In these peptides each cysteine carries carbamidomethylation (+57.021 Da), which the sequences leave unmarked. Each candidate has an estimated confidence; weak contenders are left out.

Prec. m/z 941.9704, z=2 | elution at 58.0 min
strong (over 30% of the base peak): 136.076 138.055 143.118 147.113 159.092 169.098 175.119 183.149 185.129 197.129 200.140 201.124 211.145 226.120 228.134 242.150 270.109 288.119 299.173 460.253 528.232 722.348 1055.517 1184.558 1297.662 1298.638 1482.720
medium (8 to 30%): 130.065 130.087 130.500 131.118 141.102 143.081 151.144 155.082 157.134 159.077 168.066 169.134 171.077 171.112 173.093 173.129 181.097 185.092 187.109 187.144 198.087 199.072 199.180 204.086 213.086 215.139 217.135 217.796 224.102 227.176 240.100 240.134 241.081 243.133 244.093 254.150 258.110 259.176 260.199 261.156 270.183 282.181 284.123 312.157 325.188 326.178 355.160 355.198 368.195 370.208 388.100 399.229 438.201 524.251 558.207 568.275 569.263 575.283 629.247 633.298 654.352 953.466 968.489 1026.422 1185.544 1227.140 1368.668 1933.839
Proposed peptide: ESALNALESFVFDAQNK
Match probability: 99%
Other possibilities: nothing close
Modified residues: none | Formula: C83H127N21O29 | Monoisotopic mass: 1881.9109 Da | Error: +8.2 ppm | Explained intensity: 25% | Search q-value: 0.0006 | Neutral mass: 1881.926 Da | Residues whose order the peaks leave open: E1-A3, F10-V11, A14-Q15
Peaks accounted for: 130.087 (y1-NH3) | 147.113 (y1) | 199.072 (b2-H2O) | 261.156 (y2) | 270.109 (b3-H2O) | 288.119 (b3) | 299.173 (ALN internal) | 370.208 (ALNA internal) | 460.253 (y4) | 568.275 (b6-H2O) | 569.263 (b6-NH3) | 575.283 (y5) | 722.348 (y6) | 968.489 (y8) | 1055.517 (y9) | 1184.558 (y10) | 1297.662 (y11) | 1368.668 (y12) | 1482.720 (y13)

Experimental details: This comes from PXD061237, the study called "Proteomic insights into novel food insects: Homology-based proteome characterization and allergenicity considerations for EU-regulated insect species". The sample: material: dried whole insect powder. For digestion, trypsin was used. The instrument in this experiment was Q Exactive HF.